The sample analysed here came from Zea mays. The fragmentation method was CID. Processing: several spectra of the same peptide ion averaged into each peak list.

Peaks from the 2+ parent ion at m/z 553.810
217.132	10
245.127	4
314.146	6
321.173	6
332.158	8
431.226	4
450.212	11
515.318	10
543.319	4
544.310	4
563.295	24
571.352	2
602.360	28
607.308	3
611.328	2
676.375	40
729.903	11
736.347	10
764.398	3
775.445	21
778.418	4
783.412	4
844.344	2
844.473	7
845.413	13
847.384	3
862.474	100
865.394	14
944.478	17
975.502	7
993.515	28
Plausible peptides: {"IMSVLLESSK": "high"}
Elemental formula: C48H87N11O16S; Monoisotopic mass: 1105.6053 Da; Order not fixed by the main ion series: S8-K10
Peak annotations:
321.173,y3
450.212,y4
563.295,y5
676.375,y6
775.445,y7
862.474,y8
993.515,y9
245.127,b2
332.158,b3
431.226,b4
544.310,b5
975.502,y9-H2O
314.146,b3-H2O
217.132,a2